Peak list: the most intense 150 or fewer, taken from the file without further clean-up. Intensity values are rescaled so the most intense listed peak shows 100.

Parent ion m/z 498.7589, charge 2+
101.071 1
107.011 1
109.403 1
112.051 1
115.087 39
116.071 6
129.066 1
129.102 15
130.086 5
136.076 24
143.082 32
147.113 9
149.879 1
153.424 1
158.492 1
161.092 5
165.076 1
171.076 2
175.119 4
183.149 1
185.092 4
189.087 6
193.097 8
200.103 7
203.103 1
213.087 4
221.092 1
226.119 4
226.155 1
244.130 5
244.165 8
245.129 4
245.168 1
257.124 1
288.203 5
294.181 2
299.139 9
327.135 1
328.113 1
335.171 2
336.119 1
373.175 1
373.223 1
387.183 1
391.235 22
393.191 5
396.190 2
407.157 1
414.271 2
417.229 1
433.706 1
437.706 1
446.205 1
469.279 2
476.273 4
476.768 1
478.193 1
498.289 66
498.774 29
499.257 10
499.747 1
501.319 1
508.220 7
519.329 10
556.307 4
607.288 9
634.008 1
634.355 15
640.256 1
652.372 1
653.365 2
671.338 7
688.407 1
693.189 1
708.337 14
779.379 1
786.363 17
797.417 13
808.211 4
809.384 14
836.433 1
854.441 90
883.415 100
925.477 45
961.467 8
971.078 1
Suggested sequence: AAGYDKPFK
Estimated probability: 99%
Modified residues: none | Mass error: -4.4 ppm | Backbone bonds with an ion: 8 of 8 | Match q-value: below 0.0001 | Protein match: ADP-L-glycero-D-manno-heptose-6-epimerase (hldD, P67911) | Species: Escherichia coli | Observed mass: 995.503 Da
Peak identities:
101.071,AG-CO internal
115.087,a2
129.066,AG internal
129.102,y1-H2O
130.086,y1-NH3
136.076,imm(Y)
143.082,b2
147.113,y1
193.097,GY-CO internal
200.103,b3
221.092,GY internal
226.155,KP internal
244.130,DK internal
245.129,PF internal
294.181,y2
336.119,GYD internal
373.223,y3-H2O
391.235,y3
407.157,AGYD internal
478.193,b5
501.319,y4-H2O
519.329,y4
634.355,y5
797.417,y6
836.433,y7-H2O
854.441,y7
925.477,y8

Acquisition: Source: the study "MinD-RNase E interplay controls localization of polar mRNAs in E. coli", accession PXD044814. The sample under study is from Escherichia coli. Experimental condition: strain: chi1488 (minicell-producing); material: minicells (cell poles); extract: anti-GFP pull-down of MS2-GFP-bound RNA, on-bead tryptic digest. The peptides come from proteins digested with trypsin. MS instrument: Q Exactive Plus. Peaks come from MaxQuant's processed lists, in which most multiply charged fragments are given as 1+.